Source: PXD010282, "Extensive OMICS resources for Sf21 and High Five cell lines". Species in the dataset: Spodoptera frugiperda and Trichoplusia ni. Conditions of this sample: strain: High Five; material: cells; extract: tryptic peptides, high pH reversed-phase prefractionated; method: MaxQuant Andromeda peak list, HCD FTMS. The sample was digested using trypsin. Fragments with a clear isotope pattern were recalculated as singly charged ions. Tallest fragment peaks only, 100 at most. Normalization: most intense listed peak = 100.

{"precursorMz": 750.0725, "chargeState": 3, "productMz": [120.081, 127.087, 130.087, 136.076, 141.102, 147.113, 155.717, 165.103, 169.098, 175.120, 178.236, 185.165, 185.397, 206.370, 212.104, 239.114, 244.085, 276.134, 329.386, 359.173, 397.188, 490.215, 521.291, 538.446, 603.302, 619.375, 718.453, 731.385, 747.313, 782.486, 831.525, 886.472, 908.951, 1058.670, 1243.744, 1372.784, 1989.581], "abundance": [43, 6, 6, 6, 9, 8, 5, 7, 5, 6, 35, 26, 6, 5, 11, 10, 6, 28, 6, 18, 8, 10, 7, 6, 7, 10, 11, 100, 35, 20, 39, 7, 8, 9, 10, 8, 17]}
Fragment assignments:
  147.113 y1
  619.375 y6
  718.453 y7
  831.525 y8
  1058.670 y10
  1243.744 y12
  1372.784 y13
  276.134 b2
  130.087 y1-NH3
  120.081 immonium F
Interpretation: FQQMEVLEGQNILVTVSGKK
Posterior probability: 90%
Other contenders: none close
Chemical formula: C99H166N26O31S
Calculated mass: 2247.1933 Da
Mass error: +1.1 ppm
Intensity explained: 30%
Cleavages seen: 8 of 19
Neutral mass: 2247.196 Da